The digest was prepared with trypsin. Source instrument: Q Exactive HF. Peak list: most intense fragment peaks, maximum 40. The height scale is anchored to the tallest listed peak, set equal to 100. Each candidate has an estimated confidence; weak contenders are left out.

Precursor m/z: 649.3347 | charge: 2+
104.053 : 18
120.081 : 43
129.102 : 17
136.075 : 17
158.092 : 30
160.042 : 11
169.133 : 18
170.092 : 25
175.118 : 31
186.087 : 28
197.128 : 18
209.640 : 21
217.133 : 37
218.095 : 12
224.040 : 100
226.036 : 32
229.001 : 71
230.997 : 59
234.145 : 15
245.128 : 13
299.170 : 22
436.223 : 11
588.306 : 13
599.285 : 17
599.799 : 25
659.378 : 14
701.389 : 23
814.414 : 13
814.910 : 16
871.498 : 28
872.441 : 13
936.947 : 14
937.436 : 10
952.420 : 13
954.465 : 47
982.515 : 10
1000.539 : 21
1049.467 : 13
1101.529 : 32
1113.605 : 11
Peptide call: VPFGGAAVYAMSK
How sure: 99%
Runners-up: -
Bond coverage: 6 of 12
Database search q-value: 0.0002
Neutral mass: 1296.655 Da
Order taken from the database: G4-V8, A10-M11, S12-K13
Marked peaks:
104.053 : 18 immonium M
120.081 : 43 immonium F
129.102 : 17 y1-H2O
136.075 : 17 immonium Y
158.092 : 30 ?
160.042 : 11 ?
169.133 : 18 a2
170.092 : 25 ?
175.118 : 31 ?
186.087 : 28 ?
197.128 : 18 b2
209.640 : 21 ?
217.133 : 37 ?
218.095 : 12 ?
224.040 : 100 ?
226.036 : 32 ?
229.001 : 71 ?
230.997 : 59 ?
234.145 : 15 y2
245.128 : 13 ?
299.170 : 22 ?
436.223 : 11 y4
588.306 : 13 ?
599.285 : 17 y5
599.799 : 25 y12(2+)
659.378 : 14 ?
701.389 : 23 ?
814.414 : 13 ?
814.910 : 16 ?
871.498 : 28 ?
872.441 : 13 ?
936.947 : 14 ?
937.436 : 10 y10-NH3
952.420 : 13 ?
954.465 : 47 y10
982.515 : 10 ?
1000.539 : 21 ?
1049.467 : 13 ?
1101.529 : 32 y11
1113.605 : 11 ?
Likely also present: NALEGLLQQQGK (2+, m/z 649.86): b2 at 186.087, b3 at 299.170, y5 at 588.306, y6 at 701.389, y8 at 871.498, y9 at 1000.539